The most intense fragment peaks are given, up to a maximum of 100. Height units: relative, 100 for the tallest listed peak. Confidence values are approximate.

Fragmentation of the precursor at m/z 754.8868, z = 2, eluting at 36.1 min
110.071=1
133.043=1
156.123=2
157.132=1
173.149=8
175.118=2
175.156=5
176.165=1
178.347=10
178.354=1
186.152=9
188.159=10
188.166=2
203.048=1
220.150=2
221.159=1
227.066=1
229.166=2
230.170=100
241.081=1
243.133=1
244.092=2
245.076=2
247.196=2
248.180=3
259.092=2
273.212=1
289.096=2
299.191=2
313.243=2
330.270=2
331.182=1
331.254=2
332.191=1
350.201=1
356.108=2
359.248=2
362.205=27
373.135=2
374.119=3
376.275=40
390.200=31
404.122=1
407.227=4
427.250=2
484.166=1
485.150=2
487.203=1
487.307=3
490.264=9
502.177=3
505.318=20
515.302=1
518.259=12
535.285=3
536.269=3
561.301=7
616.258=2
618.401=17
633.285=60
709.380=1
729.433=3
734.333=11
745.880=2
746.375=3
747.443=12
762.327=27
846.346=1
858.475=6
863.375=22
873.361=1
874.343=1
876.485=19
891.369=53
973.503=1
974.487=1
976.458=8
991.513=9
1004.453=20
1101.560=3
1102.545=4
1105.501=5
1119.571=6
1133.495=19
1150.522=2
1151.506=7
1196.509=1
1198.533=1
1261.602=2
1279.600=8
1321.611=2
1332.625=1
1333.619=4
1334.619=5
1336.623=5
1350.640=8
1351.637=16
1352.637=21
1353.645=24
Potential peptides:
* (+229.16)-C(+57.02)QDEELEK(+229.16) [almost certain]
Monoisotopic mass: 1507.7594 Da
Mass error: -0.2 ppm
Share of listed intensity explained: 73%
Backbone bonds with an ion: 7 of 7
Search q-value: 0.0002
Neutral mass: 1507.759 Da
Residues the ladder does not order: none
Interpreted peaks:
133.043  imm C(cam)
227.066  int(DE-H2O)
230.170  cleaved tag
241.081  int(EE-H2O)
243.133  int(EL)
244.092  int(QD)
245.076  int(DE)
259.092  int(EE)
356.108  int(DEE-H2O)
359.248  y1-NH3
362.205  a1
373.135  int(QDE)
374.119  int(DEE)
376.275  y1
390.200  b1
487.203  int(DEEL)
487.307  y2-H2O
490.264  a2
502.177  int(QDEE)
505.318  y2
518.259  b2
616.258  b3-NH3
618.401  y3
633.285  b3
729.433  y4-H2O
734.333  a4
745.880  precursor-H2O^2
746.375  precursor-NH3^2
747.443  y4
762.327  b4
858.475  y5-H2O
863.375  a5
873.361  b5-H2O
874.343  b5-NH3
876.485  y5
891.369  b5
973.503  y6-H2O
974.487  y6-NH3
976.458  a6
991.513  y6
1004.453  b6
1101.560  y7-H2O
1102.545  y7-NH3
1105.501  a7
1119.571  y7
1133.495  b7

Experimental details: Species in the dataset: Homo sapiens and Mus musculus. Cleaved with trypsin. Spectra were recorded on LTQ Orbitrap using HCD fragmentation.